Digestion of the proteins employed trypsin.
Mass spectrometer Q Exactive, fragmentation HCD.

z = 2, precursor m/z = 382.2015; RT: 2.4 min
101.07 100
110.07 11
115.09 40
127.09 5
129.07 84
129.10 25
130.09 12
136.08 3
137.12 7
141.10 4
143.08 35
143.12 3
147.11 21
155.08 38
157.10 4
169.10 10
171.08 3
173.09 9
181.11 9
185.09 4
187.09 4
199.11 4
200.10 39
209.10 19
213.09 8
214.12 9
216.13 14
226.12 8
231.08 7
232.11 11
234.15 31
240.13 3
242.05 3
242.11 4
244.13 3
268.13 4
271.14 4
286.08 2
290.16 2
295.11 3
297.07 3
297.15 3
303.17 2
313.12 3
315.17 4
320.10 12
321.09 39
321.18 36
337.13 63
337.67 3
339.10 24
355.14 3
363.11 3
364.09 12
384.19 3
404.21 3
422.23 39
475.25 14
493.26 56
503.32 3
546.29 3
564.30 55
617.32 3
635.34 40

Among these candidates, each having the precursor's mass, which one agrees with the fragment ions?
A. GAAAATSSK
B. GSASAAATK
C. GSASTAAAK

Result: A, GAAAATSSK. b and y ions matched to peaks: 10 for A, 1 for B and 1 for C.

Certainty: very strong, 99%
Assignments: 101.07 (a2); 115.09 (int AA-CO); 129.07 (b2); 129.10 (y1-H2O); 130.09 (y1-NH3); 143.08 (int AA); 147.11 (y1); 155.08 (int AT-H2O); 173.09 (int AT); 200.10 (b3); 214.12 (int AAA); 216.13 (y2-H2O); 226.12 (int AAT-H2O); 234.15 (y2); 244.13 (int AAT); 271.14 (b4); 303.17 (y3-H2O); 315.17 (int AAAT); 321.18 (y3); 404.21 (y4-H2O); 422.23 (y4); 475.25 (y5-H2O); 493.26 (y5); 546.29 (y6-H2O); 564.30 (y6); 635.34 (y7)